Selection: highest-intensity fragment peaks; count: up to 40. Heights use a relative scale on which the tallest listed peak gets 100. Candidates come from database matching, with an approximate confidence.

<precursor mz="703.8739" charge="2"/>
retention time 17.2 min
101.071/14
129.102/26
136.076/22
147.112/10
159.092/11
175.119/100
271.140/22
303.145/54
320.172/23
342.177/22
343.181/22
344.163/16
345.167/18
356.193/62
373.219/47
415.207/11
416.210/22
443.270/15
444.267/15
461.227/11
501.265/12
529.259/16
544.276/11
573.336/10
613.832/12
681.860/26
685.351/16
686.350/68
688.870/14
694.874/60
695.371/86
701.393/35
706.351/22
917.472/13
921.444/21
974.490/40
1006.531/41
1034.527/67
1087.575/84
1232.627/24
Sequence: YRLGSEQSIPTR - confident
Mods: none
Formula: C60H99N19O20
Error: +1.3 ppm
Protein's organism: Akkermansia muciniphila
Precursor neutral mass: 1405.733 Da
Residues whose order the peaks leave open: Y1-R2, S5-E6, P10-T11
Fragment annotation:
101.071/14 "imm Q"
129.102/26 "unassigned"
136.076/22 "imm Y"
147.112/10 "unassigned"
159.092/11 "unassigned"
175.119/100 "y1"
271.140/22 "unassigned"
303.145/54 "b2-NH3"
320.172/23 "b2"
342.177/22 "unassigned"
343.181/22 "unassigned"
344.163/16 "unassigned"
345.167/18 "b6-NH3 2+"
356.193/62 "y3-NH3"
373.219/47 "y3"
415.207/11 "unassigned"
416.210/22 "unassigned"
443.270/15 "unassigned"
444.267/15 "unassigned"
461.227/11 "b8 2+"
501.265/12 "unassigned"
529.259/16 "unassigned"
544.276/11 "unassigned"
573.336/10 "y5"
613.832/12 "y11-NH3 2+"
681.860/26 "unassigned"
685.351/16 "unassigned"
686.350/68 "unassigned"
688.870/14 "unassigned"
694.874/60 "parent-H2O 2+"
695.371/86 "parent-H2O 2+ isotope"
701.393/35 "y6"
706.351/22 "b6"
917.472/13 "y8"
921.444/21 "b8"
974.490/40 "y9"
1006.531/41 "a9"
1034.527/67 "b9"
1087.575/84 "y10"
1232.627/24 "b11"

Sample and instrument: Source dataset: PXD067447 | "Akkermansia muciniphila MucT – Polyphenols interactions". organism=Akkermansia muciniphila ATCC BAA-835. Conditions of this sample: strain: MucT (ATCC BAA-835); material: cells; medium: basal medium; treatment: vehicle control; time: 21 h. Protein cleavage by trypsin. The instrument in this experiment was Orbitrap Exploris 480; ions were fragmented by HCD.